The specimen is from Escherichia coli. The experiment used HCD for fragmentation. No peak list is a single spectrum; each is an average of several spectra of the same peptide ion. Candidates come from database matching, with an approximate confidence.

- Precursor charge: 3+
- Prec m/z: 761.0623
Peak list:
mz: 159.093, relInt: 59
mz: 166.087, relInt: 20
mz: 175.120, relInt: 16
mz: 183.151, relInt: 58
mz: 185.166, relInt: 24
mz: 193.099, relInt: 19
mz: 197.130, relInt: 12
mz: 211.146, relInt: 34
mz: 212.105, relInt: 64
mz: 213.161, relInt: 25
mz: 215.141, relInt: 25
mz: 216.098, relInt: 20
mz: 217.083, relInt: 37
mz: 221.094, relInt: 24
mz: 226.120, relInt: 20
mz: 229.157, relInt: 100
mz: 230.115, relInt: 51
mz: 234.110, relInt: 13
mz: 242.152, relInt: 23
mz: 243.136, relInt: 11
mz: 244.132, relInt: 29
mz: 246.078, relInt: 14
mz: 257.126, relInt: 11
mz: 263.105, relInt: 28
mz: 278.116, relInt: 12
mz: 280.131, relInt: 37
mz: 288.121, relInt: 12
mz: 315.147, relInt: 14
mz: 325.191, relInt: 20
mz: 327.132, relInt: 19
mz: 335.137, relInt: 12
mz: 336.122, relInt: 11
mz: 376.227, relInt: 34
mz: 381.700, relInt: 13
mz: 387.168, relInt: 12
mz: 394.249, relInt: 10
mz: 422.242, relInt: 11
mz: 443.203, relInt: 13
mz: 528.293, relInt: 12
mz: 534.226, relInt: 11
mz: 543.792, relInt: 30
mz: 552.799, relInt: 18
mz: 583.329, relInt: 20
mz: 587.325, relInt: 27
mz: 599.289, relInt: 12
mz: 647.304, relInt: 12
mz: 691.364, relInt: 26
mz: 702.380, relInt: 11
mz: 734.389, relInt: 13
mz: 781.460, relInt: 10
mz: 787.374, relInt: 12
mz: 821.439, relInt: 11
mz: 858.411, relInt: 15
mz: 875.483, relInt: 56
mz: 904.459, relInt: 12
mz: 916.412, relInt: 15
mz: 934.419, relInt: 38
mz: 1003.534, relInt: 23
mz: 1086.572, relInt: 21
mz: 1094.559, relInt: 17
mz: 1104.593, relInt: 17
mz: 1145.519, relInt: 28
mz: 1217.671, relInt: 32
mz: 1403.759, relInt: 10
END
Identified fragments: y2 = 234.110, b5 = 528.293, b6 = 691.364, b7++ = 381.700, b8 = 875.483, b9 = 1003.534, b10 = 1104.593, b10++ = 552.799, b11 = 1217.671, b12 = 1403.759, b12++ = 702.380, y2-H2O = 216.098, y2-NH3 = 217.083, b10-H2O = 1086.572, b10-H2O++ = 543.792, b14-H2O++ = 821.439, int. ATA-H2O = 226.120, int. ATA = 244.132, int. WQQ = 443.203, Imm-W = 159.093
Likeliest peptide: RQATAYALQTLWQQFLQNT (confidence 99%)
Chemical formula: C103H157N29O30 | Source protein: Nicotinamide-nucleotide amidohydrolase PncC (pncC, P0A6G3) | Location: 147-165 | Stretches of unproven order: R1-A5, Q13-Q17, N18-T19